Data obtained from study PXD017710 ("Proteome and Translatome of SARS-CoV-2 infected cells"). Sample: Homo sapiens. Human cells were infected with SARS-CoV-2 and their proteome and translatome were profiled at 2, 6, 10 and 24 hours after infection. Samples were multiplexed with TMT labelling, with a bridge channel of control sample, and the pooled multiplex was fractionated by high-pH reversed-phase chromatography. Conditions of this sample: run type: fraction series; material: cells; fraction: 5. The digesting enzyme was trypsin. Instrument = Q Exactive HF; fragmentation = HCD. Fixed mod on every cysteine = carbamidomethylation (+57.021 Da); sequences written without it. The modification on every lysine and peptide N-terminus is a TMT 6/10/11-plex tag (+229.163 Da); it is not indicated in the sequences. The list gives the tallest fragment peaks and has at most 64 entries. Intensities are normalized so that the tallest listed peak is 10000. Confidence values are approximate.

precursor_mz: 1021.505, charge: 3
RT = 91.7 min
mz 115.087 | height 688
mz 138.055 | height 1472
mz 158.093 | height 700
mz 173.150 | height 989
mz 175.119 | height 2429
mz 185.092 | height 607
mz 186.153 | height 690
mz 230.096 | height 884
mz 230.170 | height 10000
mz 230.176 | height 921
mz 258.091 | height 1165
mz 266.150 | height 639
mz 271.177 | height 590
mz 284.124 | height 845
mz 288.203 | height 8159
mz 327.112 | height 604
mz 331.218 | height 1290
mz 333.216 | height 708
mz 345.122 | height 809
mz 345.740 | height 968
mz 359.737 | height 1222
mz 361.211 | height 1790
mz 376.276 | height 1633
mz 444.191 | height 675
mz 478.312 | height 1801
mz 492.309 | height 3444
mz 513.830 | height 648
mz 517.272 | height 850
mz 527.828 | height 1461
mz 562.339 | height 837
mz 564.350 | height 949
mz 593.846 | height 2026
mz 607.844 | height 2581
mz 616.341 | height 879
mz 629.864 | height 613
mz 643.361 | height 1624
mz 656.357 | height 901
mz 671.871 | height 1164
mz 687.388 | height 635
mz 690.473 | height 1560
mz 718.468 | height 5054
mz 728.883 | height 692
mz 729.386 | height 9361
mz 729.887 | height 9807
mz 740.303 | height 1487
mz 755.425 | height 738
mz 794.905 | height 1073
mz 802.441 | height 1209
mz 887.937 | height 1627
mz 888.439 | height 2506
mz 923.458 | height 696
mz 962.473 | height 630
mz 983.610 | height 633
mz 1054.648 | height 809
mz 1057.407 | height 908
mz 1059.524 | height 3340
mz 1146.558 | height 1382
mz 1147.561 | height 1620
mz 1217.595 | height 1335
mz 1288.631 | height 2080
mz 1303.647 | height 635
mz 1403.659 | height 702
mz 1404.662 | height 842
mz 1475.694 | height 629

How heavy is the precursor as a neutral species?
3061.493 Da, i.e. (m/z − 1.00728) × 3.

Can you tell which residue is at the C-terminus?
The residue is arginine (R).

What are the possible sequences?
MKPPAACAGDMADAASPCSVVNDLR
Match probability: 99%

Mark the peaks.
y1 at 175.119; y2 at 288.203; y4 at 517.272; y5 at 616.341; y7 at 802.441; y8 at 962.473; y9 at 1059.524; y10 at 1146.558; y11 at 1217.595; y12 at 1288.631; y13 at 1403.659; b1 at 361.211; b2 at 718.468; b2++ at 359.737; b5 at 983.610; b5++ at 492.309; b6 at 1054.648; b6++ at 527.828; b7++ at 607.844; b8++ at 643.361; b9++ at 671.871; b10++ at 729.386; b11++ at 794.905; b13++ at 887.937; b14++ at 923.458; y1-NH3 at 158.093; y2-NH3 at 271.177; a1 at 333.216; a2 at 690.473; internal SP at 185.092; internal PC-CO at 230.096; internal PC at 258.091; internal PPA at 266.150; internal SPC-H2O at 327.112; internal SPC at 345.122; internal PCSV at 444.191; cleaved tag at 230.170; b10++ 13C at 729.887; b13++ 13C at 888.439; y10 13C at 1147.561; y13 13C at 1404.662

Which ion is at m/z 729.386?
You are looking at b10++ at m/z 729.386, which corresponds to the first 10 residues (MKPPAACAGD), charge 2+.

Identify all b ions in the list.
b1, b2, b5, b6, b7, b8, b9, b10, b11, b13 and b14.

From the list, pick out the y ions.
y1, y2, y4, y5, y7, y8, y9, y10, y11, y12 and y13.

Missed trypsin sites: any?
None.